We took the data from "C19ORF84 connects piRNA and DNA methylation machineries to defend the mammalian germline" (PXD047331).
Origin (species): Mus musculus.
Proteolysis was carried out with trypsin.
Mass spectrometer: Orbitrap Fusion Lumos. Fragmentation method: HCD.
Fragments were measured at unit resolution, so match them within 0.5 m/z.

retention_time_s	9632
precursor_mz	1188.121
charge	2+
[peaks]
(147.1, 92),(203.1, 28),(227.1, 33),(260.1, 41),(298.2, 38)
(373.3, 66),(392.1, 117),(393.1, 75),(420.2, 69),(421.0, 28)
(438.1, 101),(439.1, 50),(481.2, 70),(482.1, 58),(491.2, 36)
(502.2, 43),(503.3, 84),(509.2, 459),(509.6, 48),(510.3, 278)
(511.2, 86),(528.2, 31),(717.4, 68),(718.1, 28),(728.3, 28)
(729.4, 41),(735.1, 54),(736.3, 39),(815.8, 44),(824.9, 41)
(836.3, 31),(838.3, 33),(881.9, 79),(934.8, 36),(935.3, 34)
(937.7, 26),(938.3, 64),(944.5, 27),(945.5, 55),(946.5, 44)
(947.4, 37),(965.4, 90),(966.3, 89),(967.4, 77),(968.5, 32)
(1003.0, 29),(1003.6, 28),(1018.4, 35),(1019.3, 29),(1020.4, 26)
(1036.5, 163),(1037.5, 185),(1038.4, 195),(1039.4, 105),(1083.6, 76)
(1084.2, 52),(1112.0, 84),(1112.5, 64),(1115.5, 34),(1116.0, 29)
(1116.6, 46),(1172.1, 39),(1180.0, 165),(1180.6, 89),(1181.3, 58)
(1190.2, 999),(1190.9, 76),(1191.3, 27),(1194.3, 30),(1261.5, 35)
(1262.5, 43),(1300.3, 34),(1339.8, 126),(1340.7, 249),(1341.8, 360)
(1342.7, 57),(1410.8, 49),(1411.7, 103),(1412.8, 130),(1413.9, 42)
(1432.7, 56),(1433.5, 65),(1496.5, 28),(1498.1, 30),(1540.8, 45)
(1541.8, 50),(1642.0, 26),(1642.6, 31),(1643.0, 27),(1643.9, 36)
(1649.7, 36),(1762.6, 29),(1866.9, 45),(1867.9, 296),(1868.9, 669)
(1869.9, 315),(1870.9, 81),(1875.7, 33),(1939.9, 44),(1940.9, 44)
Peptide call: PGGPEAPETEAPQGISELIELLK
Est. probability: 99%
Share of listed intensity explained: 21% | Cleavages seen: 12 of 22 | Protein: Selenocysteine-specific elongation factor (Eefsec, Q9JHW4) | Residues: 174-196 | Measured neutral mass: 2374.227 Da
Ion assignments: 147.1 = y1 | 260.1 = y2 | 373.3 = y3 | 502.2 = y4 | 728.3 = y6 | 944.5 = y8 | 1339.8 = y12 | 1410.8 = y13 | 1866.9 = y17 | 438.1 = b5 | 509.2 = b6 | 836.3 = b9 | 965.4 = b10 | 1036.5 = b11 | 1261.5 = b13 | 420.2 = b5-H2O | 491.2 = b6-H2O | 717.4 = b8-H2O | 1018.4 = b11-H2O | 1115.5 = b12-H2O | 481.2 = a6 | 1180.0 = prec-NH3^2 | 1019.3 = b11-H2O 13C